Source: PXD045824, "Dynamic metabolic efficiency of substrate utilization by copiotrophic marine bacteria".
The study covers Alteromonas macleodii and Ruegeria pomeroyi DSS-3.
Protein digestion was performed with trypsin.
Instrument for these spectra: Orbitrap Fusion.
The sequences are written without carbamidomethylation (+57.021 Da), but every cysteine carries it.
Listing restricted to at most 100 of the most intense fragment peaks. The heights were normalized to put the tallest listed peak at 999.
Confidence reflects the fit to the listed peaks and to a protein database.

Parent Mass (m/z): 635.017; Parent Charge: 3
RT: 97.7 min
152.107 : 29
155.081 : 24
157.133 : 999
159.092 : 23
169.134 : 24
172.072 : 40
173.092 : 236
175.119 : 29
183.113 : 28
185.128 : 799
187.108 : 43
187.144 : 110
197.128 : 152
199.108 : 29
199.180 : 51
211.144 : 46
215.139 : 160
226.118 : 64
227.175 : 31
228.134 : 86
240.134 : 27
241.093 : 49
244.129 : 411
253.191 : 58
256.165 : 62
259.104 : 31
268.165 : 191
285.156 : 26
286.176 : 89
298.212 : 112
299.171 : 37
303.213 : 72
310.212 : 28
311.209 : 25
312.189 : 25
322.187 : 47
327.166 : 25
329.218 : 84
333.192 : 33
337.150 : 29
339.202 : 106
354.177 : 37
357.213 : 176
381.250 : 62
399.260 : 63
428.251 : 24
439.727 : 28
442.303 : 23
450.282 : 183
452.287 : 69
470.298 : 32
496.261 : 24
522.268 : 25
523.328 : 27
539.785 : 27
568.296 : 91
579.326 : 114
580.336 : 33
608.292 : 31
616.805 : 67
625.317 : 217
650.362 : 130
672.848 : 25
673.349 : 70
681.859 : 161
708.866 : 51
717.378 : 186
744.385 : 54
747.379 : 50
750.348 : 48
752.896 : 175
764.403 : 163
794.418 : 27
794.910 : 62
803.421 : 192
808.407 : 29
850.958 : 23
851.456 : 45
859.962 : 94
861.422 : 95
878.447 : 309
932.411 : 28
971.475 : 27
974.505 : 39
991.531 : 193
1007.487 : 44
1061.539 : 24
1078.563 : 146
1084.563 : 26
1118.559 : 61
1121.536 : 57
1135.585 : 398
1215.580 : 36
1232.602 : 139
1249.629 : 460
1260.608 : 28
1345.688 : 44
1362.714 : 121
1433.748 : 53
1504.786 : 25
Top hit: ALLTAALNGSLNNAEFRK
Estimated confidence: 0.99
Molecular formula: C83H139N25O26 | Intensity explained: 87% | Protein's organism: Ruegeria pomeroyi | Order taken from the database: A1-L2, R17-K18
Annotated peaks: int. TA-H2O = 155.081, a2 = 157.133, int. NG = 172.072, int. TA = 173.092, b2 = 185.128, int. LT-CO = 187.144, int. LT-H2O = 197.128, int. LL-CO = 199.180, int. LT = 215.139, int. TAA-H2O = 226.118, int. LL = 227.175, int. LN = 228.134, int. NGS-H2O = 241.093, int. TAA = 244.129, int. AAL = 256.165, int. NGS = 259.104, int. LTA-H2O = 268.165, int. LNG = 285.156, int. LTA = 286.176, b3 = 298.212, int. ALN = 299.171, y2 = 303.213, int. LTAA = 357.213, b4-H2O = 381.250, b4 = 399.260, y7++ = 439.727, a5 = 442.303, y3 = 450.282, b5-H2O = 452.287, b5 = 470.298, b6-H2O = 523.328, y9++ = 539.785, y10++ = 568.296, y4 = 579.326, y11-NH3++ = 616.805, y11++ = 625.317, y5 = 650.362, y12-H2O++ = 672.848, y12-NH3++ = 673.349, y12++ = 681.859, y13-NH3++ = 708.866, y13++ = 717.378, y14-NH3++ = 744.385, y6-NH3 = 747.379, y14++ = 752.896, y6 = 764.403, y15-H2O++ = 794.418, y15-NH3++ = 794.910, y15++ = 803.421, y16-H2O++ = 850.958, y16-NH3++ = 851.456, y16++ = 859.962, y7-NH3 = 861.422, y7 = 878.447, y8-NH3 = 974.505, y8 = 991.531, y9-NH3 = 1061.539, y9 = 1078.563, y10-NH3 = 1118.559, y10 = 1135.585, y11-NH3 = 1232.602, y11 = 1249.629, y12-NH3 = 1345.688, y12 = 1362.714, y13 = 1433.748, y14 = 1504.786